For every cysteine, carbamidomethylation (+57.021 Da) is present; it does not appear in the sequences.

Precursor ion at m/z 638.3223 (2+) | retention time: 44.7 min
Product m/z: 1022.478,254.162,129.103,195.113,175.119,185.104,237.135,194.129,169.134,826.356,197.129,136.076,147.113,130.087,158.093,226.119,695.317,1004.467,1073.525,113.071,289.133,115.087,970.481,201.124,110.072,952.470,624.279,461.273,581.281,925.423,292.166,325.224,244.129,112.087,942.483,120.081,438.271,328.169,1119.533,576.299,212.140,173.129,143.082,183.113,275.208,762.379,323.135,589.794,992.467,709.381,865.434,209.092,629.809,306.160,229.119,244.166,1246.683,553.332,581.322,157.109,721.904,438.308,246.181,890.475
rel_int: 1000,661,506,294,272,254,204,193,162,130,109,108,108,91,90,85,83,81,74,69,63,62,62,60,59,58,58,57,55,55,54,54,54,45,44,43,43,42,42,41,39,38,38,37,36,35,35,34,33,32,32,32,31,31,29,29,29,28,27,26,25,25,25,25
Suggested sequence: PRPVMAGSSSMR
Probability correct: 0.99
Competing matches: none in contention
Modifications: none
Explained intensity: 55%
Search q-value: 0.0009
From protein: von Willebrand factor A domain-containing protein 5A (Vwa5a, Q99KC8)
Position in protein: 609-620
Taxon: Mus musculus
Measured neutral mass: 1274.630 Da
Residues whose order the peaks leave open: none
Identified fragments: 1022.478 is y10; 254.162 is b2; 175.119 is y1; 237.135 is b2-NH3; 169.134 is internal-PV-CO; 826.356 is y8; 197.129 is internal-PV; 158.093 is y1-NH3; 695.317 is y7; 1004.467 is y10-H2O; 289.133 is y2-NH3; 970.481 is b10; 952.470 is b10-H2O; 624.279 is y6; 581.281 is y11-NH3++; 925.423 is y9; 112.087 is imm(R-NH3); 942.483 is a10; 328.169 is internal-PVM; 589.794 is y11++; 709.381 is b7; 865.434 is b9-H2O; 629.809 is parent-NH3++; 306.160 is y2; 553.332 is a5; 581.322 is b5; 157.109 is y1-H2O

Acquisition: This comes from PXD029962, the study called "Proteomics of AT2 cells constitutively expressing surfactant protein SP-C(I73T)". Derived from Mus musculus. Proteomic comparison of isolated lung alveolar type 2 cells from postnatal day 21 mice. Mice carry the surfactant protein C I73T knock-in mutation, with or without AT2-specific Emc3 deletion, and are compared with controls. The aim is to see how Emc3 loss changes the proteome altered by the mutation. Conditions of this sample: strain: C57BL/6J; material: isolated lung alveolar type 2 cells; genotype: wild type (WT/CreERT). The digesting enzyme was trypsin. Fragment spectra were generated by HCD and measured on Q Exactive HF.